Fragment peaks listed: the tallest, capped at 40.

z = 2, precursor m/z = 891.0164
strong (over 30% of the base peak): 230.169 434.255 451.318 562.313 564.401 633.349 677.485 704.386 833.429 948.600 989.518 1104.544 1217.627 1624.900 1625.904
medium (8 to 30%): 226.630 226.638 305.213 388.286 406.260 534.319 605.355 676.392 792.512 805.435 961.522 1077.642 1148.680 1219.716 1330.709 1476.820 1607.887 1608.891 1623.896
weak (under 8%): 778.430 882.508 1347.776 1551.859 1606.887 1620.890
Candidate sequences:
- (+304.21)-EQAAEGVDLIK(+304.21), probability 99%
Molecular formula: C66[13C]14H135N15[15N]4O25
Calculated monoisotopic mass: 1780.0228 Da
Error: -2.5 ppm
Matched intensity: 75%
Bonds covered: 9 of 10
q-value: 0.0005
Protein match: Small ribosomal subunit protein mS22 (Mrps22, Q9CXW2)
Protein's organism: Mus musculus
Observed mass: 1780.018 Da
Identified fragments: {"305.213": "cleaved tag", "406.260": "a1", "434.255": "b1", "451.318": "y1", "534.319": "a2", "562.313": "b2", "564.401": "y2", "605.355": "a3", "633.349": "b3", "676.392": "a4", "677.485": "y3", "704.386": "b4", "792.512": "y4", "805.435": "a5", "833.429": "b5", "882.508": "p-NH3(2+)", "948.600": "y6", "961.522": "a7", "989.518": "b7", "1077.642": "y7", "1104.544": "b8", "1148.680": "y8", "1217.627": "b9", "1219.716": "y9", "1330.709": "b10", "1347.776": "y10"}

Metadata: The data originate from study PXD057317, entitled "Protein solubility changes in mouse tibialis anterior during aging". The sample comes from Mus musculus. Sample conditions: material: tibialis anterior muscle; fraction: 54. Protease: trypsin. Acquisition details: instrument Orbitrap Exploris 480, fragmentation HCD.